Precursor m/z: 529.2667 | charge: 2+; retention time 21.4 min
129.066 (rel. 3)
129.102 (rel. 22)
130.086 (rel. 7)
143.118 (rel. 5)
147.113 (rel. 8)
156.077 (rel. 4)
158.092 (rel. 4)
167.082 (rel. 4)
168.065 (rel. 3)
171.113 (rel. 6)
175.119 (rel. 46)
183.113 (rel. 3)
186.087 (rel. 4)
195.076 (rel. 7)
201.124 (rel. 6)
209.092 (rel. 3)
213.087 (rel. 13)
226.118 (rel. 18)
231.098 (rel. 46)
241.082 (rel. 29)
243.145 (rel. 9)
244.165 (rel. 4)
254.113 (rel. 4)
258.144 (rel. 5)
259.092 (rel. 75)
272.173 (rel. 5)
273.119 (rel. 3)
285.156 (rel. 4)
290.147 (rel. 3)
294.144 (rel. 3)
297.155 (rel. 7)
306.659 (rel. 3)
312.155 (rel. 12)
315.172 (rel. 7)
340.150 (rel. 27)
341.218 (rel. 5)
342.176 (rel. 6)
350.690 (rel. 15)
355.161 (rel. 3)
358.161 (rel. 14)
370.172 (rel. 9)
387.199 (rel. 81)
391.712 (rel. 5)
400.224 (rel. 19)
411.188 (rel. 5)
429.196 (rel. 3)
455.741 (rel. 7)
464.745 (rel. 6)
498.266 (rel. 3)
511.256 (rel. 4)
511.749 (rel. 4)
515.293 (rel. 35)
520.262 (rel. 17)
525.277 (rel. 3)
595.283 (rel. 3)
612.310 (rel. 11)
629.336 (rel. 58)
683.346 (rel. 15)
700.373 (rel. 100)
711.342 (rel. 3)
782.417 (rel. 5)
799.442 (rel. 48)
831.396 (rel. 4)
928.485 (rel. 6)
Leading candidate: EEVANKPDR (high, 99%)
Share of listed intensity explained: 83%; Bonds covered: 8 of 8; Organism: Homo sapiens; Residues whose order the peaks leave open: none
Peak identities:
143.118: internal VA-CO
158.092: y1-NH3
171.113: internal VA
175.119: y1
186.087: internal AN
213.087: internal PD
231.098: a2
241.082: b2-H2O
243.145: internal NK
259.092: b2
273.119: y2-NH3
285.156: internal VAN
290.147: y2
306.659: y5-NH3 2+
315.172: y5 2+
340.150: b3-H2O
342.176: y6-NH3 2+
350.690: y6 2+
358.161: b3
370.172: y3-NH3
387.199: y3
391.712: y7-NH3 2+
400.224: y7 2+
411.188: b4-H2O
429.196: b4
455.741: y8-H2O 2+
464.745: y8 2+
498.266: y4-NH3
515.293: y4
520.262: precursor-H2O 2+
612.310: y5-NH3
629.336: y5
683.346: y6-NH3
700.373: y6
782.417: y7-NH3
799.442: y7
928.485: y8

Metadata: Sample source (organism): Homo sapiens. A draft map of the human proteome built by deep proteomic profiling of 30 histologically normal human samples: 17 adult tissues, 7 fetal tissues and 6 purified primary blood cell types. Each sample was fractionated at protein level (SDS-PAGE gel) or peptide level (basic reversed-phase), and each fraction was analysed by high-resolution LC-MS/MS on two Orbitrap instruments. The sample: clinical group: histologically normal; time: fetal; material: brain; extract: basic reversed-phase peptide fractionation; method: basic reversed-phase fractionation, LTQ Orbitrap Elite; fraction: 20. enzyme=trypsin. Fragmented using HCD.